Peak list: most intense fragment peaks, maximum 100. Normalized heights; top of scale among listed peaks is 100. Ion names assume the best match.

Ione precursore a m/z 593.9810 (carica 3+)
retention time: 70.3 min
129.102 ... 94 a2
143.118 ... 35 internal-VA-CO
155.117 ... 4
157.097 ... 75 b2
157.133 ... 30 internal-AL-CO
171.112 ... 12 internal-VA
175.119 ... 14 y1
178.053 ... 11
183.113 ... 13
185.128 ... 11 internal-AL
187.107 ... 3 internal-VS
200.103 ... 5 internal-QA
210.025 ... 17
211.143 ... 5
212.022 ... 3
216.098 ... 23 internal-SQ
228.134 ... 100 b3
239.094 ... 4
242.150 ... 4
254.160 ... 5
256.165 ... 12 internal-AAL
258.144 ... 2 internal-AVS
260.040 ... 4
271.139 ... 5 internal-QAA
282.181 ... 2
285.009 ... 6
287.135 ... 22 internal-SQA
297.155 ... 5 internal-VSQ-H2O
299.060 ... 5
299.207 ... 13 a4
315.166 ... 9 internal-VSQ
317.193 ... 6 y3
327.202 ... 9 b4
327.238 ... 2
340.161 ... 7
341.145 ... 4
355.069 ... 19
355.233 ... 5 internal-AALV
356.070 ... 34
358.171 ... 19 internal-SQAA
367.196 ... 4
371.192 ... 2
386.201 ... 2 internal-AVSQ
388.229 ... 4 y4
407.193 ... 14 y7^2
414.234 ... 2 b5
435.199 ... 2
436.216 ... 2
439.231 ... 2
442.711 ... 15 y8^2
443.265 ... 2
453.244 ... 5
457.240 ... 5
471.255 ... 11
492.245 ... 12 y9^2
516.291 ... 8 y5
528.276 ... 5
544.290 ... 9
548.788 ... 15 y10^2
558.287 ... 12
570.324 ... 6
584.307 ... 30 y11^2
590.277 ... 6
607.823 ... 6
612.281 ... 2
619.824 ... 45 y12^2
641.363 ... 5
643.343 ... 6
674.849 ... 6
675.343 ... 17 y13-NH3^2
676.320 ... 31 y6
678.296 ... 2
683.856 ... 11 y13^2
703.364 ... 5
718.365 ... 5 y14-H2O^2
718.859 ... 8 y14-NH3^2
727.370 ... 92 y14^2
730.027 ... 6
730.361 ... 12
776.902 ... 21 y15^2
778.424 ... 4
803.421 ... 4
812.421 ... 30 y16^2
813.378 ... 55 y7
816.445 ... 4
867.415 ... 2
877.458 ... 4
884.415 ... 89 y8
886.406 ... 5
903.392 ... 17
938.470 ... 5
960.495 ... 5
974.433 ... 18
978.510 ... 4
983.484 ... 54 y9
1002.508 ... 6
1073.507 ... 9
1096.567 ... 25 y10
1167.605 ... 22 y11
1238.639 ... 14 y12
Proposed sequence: GVAVSQAALVAHC(+57.02)QAAAR
Estimated confidence: 99%
Other possibilities: n/a
Calculated monoisotopic mass: 1778.9210 Da; Mass error: +0.1 ppm; Bonds covered: 15 of 17; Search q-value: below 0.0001; Protein match: Probable non-ribosomal peptide synthetase (PA2402, Q9I179); Taxon: Pseudomonas aeruginosa; Stretches of unproven order: G1-V2

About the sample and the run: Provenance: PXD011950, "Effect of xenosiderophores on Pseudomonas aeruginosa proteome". Origin (species): Pseudomonas aeruginosa PAO1. Digest: trypsin. Instrument for these spectra: Q Exactive.